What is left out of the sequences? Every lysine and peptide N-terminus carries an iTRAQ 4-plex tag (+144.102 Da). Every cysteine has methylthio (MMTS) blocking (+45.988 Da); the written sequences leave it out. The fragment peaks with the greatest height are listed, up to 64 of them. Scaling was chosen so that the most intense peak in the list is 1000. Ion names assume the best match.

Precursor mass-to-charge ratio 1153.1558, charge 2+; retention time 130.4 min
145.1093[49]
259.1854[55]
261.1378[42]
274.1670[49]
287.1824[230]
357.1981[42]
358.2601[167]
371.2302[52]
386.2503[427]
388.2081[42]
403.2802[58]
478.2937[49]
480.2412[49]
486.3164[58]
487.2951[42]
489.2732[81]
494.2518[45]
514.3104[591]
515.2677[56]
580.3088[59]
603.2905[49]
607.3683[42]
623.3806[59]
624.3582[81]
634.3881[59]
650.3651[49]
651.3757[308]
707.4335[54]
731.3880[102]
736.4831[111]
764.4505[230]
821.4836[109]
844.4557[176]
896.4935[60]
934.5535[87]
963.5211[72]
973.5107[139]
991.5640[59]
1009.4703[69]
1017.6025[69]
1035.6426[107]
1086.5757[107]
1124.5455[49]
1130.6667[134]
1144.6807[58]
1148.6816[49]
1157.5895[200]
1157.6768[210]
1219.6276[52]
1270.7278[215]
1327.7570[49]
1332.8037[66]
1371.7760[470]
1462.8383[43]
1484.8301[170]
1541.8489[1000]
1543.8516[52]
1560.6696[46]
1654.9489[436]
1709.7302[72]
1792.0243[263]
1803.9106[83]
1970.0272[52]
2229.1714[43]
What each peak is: 145.1093 = whole tag; 259.1854 = a2; 287.1824 = b2; 358.2601 = a3; 386.2503 = b3; 486.3164 = a4; 489.2732 = y4; 514.3104 = b4; 651.3757 = b5; 731.3880 = y6; 764.4505 = b6; 821.4836 = b7; 844.4557 = y7; 896.4935 = y16^2; 934.5535 = b8; 973.5107 = y8; 1017.6025 = b9-H2O; 1086.5757 = y9; 1130.6667 = b10-H2O; 1148.6816 = b10; 1270.7278 = y11; 1332.8037 = b12; 1371.7760 = y12; 1484.8301 = y13; 1541.8489 = y14; 1654.9489 = y15; 1792.0243 = y16
Possible peptides: {"AAVQHLGLTLAIELQNTNVR": 0.99}
Calculated monoisotopic mass: 2304.3036 Da | Matched intensity: 71% | Cleavages seen: 14 of 19 | Source protein: Putative glucose/ribitol short chain dehydrogenase (sdrA, Q9KIW5) | Protein positions: 171-190 | Species: Acidithiobacillus ferrooxidans | Order not shown by the fragments: A1-A2, Q15-N16, T17-R20

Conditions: Biological source: Acidithiobacillus ferrooxidans ATCC 53993. Experimental condition: strain: ATCC 53993; material: cells; itraq mix: control (114), adapted to 100 mM CdSO4 (115), 60 min shock in 75 mM CdSO4 (116). The protease used was trypsin. For these measurements the instrument was TripleTOF 5600.